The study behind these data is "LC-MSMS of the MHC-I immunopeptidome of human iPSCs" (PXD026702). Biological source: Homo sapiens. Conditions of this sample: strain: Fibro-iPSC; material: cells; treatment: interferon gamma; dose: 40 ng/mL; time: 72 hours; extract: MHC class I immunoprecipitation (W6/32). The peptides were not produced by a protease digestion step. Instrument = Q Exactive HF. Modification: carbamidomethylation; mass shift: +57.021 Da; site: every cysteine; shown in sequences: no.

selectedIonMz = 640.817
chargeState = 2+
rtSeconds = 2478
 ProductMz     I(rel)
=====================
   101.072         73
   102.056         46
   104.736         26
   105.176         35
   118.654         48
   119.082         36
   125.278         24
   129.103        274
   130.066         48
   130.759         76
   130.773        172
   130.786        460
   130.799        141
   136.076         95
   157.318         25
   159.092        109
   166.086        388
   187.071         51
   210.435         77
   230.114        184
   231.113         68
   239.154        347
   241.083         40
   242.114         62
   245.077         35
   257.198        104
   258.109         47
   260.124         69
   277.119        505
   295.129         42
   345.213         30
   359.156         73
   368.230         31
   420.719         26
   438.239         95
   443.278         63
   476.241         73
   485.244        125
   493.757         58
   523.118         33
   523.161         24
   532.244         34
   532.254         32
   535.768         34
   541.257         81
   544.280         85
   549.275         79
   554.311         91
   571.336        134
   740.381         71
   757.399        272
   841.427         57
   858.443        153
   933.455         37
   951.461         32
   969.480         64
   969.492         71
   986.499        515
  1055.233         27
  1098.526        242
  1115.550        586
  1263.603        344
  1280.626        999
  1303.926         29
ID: KKWQGETQEF
Reliability: 99%
Molecular formula: C58H85N15O18 | Share of listed intensity explained: 61% | Backbone bonds with an ion: 7 of 9 | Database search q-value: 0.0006 | Precursor neutral mass: 1279.619 Da | Residues the ladder does not order: G5-E6
Assignments: 101.072 imm(Q), 102.056 imm(E), 159.092 imm(W), 166.086 y1, 187.071 internal GE, 230.114 internal TQ, 257.198 b2, 258.109 internal QE, 277.119 y2-18, 295.129 y2, 359.156 internal ETQ, 420.719 b7-18^2, 443.278 b3, 485.244 b8-17^2, 493.757 b8^2, 549.275 b9-18^2, 554.311 b4-17, 571.336 b4, 757.399 b6, 841.427 b7-17, 858.443 b7, 969.480 b8-17, 986.499 b8, 1098.526 b9-17, 1115.550 b9, 1280.626 precursor